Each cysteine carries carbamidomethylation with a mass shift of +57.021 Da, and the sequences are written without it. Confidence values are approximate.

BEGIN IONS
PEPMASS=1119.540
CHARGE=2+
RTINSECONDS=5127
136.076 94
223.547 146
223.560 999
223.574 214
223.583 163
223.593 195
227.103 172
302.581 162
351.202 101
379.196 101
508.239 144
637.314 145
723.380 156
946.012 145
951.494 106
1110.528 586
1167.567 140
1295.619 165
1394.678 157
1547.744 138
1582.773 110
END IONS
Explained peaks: 136.076 [Imm-Y], 379.196 [b4-17], 508.239 [b5-17], 723.380 [y6], 951.494 [y8], 1110.528 [p-18(2+)], 1167.567 [y10], 1295.619 [y11], 1394.678 [y12], 1582.773 [y14]
Call: QPGLEMSTVQSELDLSYGQR (confidence 0.90)
Molecular formula: C94H152N26O35S; Calculated mass: 2237.0634 Da; From protein: Glucose-6-phosphate 1-dehydrogenase (KK1_040205, A0A151R7L1); Position in protein: 412-431; Organism: Cajanus cajan; Observed mass: 2237.065 Da; Order not fixed by the main ion series: Q1-M6, S7-T8, S11-E12, L13-D14, L15-R20

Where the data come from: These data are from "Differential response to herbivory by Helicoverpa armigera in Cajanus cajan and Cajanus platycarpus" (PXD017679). Derived from Cajanus cajan. Proteolysis was carried out with trypsin. The spectra were recorded on Q Exactive HF.